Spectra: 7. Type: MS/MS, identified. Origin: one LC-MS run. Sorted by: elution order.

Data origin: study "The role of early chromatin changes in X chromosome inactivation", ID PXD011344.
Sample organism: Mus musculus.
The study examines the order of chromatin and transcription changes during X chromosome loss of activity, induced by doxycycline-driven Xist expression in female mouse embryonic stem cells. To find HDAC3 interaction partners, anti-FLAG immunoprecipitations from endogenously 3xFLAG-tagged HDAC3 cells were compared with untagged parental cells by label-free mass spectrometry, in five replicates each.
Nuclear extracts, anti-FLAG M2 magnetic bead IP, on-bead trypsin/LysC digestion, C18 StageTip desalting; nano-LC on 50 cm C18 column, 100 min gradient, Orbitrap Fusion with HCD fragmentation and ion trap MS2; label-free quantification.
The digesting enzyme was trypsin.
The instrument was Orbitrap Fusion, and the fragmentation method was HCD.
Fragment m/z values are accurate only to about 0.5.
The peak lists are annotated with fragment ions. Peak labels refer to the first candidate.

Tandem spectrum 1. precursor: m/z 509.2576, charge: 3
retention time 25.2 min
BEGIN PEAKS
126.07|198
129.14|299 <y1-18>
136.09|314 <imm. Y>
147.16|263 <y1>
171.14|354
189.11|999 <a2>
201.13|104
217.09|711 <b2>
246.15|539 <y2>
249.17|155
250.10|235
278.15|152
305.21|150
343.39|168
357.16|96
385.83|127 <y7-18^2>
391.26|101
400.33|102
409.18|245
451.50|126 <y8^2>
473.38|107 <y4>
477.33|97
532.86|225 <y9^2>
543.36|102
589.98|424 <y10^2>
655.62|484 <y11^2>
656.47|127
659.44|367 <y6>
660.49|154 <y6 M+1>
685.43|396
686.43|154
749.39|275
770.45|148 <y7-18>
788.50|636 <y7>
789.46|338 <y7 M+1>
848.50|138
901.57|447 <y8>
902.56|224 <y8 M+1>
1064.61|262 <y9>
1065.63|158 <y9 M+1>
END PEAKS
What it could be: {"SEMNYIEGEKVVK": "99%"}
Calculated mass: 1524.7494 Da

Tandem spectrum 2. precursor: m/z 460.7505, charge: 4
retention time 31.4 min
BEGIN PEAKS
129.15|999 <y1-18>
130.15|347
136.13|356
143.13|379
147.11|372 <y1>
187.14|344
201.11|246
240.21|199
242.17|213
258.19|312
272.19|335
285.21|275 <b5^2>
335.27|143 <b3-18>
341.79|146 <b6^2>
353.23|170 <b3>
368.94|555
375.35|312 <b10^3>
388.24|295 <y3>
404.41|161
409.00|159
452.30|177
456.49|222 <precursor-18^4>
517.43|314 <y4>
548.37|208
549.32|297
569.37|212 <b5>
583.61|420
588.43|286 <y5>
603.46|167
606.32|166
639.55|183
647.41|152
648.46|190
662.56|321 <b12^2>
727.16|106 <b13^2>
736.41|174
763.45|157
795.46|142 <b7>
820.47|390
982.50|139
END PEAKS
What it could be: {"SKHTDILKEAEAELQK": "99%"}
Calculated mass: 1838.9738 Da

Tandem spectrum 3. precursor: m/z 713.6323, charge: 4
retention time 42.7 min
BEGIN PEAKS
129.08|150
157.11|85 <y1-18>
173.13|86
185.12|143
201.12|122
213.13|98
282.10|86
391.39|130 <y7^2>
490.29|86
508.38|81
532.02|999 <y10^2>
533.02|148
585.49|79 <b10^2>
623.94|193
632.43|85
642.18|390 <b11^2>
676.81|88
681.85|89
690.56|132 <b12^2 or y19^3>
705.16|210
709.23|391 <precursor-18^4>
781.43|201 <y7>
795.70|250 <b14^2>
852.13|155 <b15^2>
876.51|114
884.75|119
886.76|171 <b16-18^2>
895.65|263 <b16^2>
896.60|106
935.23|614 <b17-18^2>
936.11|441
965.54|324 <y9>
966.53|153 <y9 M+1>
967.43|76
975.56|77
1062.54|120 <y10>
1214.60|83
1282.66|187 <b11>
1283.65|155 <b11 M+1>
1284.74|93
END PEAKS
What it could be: {"AKQDLRAEEQLPPLLSPPSPSTPHSR": "90%"}
Calculated mass: 2850.4988 Da

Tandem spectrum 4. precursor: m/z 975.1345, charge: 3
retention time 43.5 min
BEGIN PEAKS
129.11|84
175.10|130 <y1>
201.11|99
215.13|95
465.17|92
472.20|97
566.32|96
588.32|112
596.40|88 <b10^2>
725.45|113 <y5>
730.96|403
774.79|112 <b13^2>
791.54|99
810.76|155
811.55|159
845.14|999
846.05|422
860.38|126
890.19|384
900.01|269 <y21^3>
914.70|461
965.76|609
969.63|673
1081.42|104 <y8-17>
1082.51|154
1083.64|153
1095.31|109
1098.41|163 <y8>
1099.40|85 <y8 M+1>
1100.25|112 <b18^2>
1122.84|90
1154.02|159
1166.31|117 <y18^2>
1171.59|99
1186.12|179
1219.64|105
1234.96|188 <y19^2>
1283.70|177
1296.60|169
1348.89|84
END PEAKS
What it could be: {"LLTQHENIKNEIDNYEEDYQKMR": "90%"}
Calculated mass: 2922.3818 Da

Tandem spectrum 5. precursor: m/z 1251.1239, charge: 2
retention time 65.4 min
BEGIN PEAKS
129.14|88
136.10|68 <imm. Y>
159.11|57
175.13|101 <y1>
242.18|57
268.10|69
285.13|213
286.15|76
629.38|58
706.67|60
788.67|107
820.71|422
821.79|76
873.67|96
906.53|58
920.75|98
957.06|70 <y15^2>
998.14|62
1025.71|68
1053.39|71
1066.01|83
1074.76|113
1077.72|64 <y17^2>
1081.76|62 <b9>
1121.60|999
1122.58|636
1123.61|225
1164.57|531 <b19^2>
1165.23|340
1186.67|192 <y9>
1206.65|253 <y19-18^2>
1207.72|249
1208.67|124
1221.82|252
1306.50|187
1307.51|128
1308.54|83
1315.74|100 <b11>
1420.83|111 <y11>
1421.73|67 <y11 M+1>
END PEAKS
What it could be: {"AYIQITYVEPHFDTYELKDR": "90%"}
Calculated mass: 2500.2274 Da

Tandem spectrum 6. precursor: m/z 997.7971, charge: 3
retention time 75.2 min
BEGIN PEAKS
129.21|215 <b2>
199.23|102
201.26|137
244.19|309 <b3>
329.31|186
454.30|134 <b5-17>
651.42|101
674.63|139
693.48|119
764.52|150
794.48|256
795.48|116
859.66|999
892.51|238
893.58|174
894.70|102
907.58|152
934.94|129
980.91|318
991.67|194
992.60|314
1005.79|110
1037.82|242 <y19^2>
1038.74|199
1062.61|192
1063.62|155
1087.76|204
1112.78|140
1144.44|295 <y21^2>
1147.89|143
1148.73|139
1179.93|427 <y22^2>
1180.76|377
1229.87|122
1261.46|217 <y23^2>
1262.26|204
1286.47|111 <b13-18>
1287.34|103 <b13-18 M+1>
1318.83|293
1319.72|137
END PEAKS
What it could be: {"GADINYANVDGLTALHQACIDDNVDM[Oxidation]VK": "90%"}
Calculated mass: 2990.3750 Da

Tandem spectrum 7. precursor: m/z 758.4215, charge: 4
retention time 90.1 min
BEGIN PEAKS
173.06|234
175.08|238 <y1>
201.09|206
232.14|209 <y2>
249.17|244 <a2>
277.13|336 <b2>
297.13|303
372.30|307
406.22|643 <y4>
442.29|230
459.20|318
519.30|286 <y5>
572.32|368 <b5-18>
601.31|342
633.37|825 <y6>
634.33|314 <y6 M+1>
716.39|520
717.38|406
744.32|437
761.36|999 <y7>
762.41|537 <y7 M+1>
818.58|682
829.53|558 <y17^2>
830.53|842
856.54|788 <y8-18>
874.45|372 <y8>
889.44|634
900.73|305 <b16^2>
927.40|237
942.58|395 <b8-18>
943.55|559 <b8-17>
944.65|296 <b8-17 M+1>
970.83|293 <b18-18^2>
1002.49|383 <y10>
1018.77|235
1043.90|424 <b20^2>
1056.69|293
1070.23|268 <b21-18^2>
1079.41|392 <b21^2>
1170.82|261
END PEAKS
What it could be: {"IYISLLKESKTPAILEASAGAIQNLCAGR": "90%"}
Calculated mass: 3029.6583 Da